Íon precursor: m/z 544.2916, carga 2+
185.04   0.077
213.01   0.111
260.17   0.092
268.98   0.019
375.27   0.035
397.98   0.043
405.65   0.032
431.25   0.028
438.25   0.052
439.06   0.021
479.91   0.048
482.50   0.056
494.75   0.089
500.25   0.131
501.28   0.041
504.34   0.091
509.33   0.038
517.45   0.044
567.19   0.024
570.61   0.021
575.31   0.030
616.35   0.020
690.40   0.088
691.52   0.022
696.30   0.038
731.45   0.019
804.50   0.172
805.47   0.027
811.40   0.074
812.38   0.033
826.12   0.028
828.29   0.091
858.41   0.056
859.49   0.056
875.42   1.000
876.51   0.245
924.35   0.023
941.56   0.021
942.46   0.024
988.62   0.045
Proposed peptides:
* VLANWEDIK: almost certain
Modified residues: none; Error: -2.1 ppm; Matched intensity: 78%; Bonds covered: 8 of 8; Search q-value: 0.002; Residues whose order the peaks leave open: none
Marked peaks: 875.42 -> y_7 | 876.51 -> y_7 iso1 | 804.50 -> y_6 | 213.01 -> b_2 | 260.17 -> y_2 | 828.29 -> b_7 | 504.34 -> y_4 | 494.75 -> y_8^2 | 690.40 -> y_5 | 185.04 -> a_2 | 811.40 -> b_7-NH3 | 858.41 -> y_7-NH3 | 438.25 -> y_7^2 | 988.62 -> y_8 | 696.30 -> b_6-NH3 | 375.27 -> y_3 | 812.38 -> b_7-NH3 iso1 | 805.47 -> y_6 iso1 | 567.19 -> b_5-NH3 | 924.35 -> b_8-NH3 | 691.52 -> y_5 iso1 | 941.56 -> b_8

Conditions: The sample was sourced from Bacillus subtilis subsp. subtilis str. 168. Recorded for this sample: strain: 168; material: cells; medium: LB; extract: anti-FLAG affinity pull-down, in-gel tryptic digest. Proteins were digested with trypsin. Spectra were acquired on Q Exactive Plus. Low-resolution MS/MS; allow 0.5 m/z on fragment masses.